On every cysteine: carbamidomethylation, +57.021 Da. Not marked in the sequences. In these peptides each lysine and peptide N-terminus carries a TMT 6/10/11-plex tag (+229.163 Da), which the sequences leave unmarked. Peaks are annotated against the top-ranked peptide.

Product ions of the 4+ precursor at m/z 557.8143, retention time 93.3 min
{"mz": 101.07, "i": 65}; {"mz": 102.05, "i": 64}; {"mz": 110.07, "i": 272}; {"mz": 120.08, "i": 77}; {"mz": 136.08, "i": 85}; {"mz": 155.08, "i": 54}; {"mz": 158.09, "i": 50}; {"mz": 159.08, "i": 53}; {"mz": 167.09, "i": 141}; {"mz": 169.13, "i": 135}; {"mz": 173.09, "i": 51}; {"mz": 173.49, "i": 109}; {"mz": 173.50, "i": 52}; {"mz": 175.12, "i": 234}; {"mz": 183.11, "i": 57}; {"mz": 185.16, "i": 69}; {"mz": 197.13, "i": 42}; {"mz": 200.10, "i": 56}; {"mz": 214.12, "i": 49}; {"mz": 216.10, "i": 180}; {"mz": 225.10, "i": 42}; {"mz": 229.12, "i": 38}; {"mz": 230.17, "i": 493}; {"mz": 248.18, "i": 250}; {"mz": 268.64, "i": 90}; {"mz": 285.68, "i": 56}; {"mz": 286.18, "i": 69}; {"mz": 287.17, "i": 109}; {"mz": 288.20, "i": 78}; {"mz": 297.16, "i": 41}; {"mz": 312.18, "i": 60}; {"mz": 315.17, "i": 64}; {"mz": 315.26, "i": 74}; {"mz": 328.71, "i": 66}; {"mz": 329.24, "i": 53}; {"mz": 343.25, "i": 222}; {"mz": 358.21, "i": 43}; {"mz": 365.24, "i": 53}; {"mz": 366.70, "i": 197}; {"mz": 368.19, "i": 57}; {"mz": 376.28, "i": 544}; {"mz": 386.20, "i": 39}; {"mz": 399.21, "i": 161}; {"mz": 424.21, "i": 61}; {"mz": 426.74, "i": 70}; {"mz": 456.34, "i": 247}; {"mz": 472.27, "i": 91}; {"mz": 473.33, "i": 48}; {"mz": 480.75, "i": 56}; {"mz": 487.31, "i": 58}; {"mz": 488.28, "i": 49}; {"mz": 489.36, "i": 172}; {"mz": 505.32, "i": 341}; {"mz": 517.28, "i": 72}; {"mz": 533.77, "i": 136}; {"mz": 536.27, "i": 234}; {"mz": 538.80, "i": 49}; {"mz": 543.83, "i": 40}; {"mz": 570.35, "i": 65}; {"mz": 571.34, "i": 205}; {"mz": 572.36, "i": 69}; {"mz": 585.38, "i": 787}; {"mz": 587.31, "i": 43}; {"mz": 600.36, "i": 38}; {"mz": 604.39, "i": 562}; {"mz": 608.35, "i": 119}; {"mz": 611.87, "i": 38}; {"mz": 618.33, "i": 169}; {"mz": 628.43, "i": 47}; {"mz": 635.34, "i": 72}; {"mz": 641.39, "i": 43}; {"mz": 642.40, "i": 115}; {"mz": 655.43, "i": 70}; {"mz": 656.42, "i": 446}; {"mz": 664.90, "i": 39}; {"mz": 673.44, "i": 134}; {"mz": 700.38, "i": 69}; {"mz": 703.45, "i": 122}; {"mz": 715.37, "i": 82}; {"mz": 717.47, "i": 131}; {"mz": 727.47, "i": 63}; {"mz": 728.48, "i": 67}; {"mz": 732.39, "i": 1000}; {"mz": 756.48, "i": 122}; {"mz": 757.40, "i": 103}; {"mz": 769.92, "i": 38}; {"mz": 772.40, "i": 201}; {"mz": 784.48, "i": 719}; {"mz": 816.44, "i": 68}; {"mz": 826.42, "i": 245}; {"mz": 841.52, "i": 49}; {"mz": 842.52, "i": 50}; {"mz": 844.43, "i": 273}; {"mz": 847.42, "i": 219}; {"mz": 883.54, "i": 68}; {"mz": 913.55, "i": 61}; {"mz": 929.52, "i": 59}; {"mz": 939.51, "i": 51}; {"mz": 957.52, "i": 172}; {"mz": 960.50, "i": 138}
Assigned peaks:
175.12  y1
312.18  y2
399.21  y3
536.27  y4
268.64  y4++
635.34  y5
732.39  y6
366.70  y6++
847.42  y7
424.21  y7++
960.50  y8
480.75  y8++
587.31  y11++
343.25  b1
456.34  b2
585.38  b3
656.42  b4
784.48  b5
883.54  b6
158.09  y1-NH3
715.37  y6-NH3
315.26  a1
628.43  a4
756.48  a5
155.08  int. AT-H2O
159.08  int. TG
169.13  int. PV-CO
173.09  int. AT
197.13  int. PV
200.10  int. AQ
214.12  int. GGV
216.10  int. TGG
225.10  int. HS
229.12  int. ID
315.17  int. TGGV
101.07  immonium Q
102.05  immonium E
110.07  immonium H
230.17  whole tag
ID: LLEAQVATGGVIDPVHSHR
Confidence in the match: 99%
Share of listed intensity explained: 52%
Bond coverage: 15 of 18
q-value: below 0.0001
Precursor neutral mass: 2227.228 Da
Residues the ladder does not order: A7-T8, G9-V11
Apparently also in the isolation window: NAGVEGSLIVEK, charge 3, m/z 558.67; its peaks: y1 376.28, b3 472.27, y2 505.32, b4 571.34, y3 604.39, b5 700.38, y4 717.47, b6 757.40, b7 844.43, b8 957.52

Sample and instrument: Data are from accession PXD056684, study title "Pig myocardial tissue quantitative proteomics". Sample from Sus scrofa domesticus. The study asks how low cumulative doses of doxorubicin affect the myocardium of pigs with pre-existing left ventricular pressure overload from aortic banding. Sixteen pigs were split into control, doxorubicin, banding and banding plus doxorubicin groups, and the heart tissue was analysed by TMT10plex quantitative proteomics, with groups mixed within each multiplex run. Sample conditions: strain: Large White; material: myocardial tissue. Digest: trypsin. Run on Orbitrap Fusion, fragmented with HCD.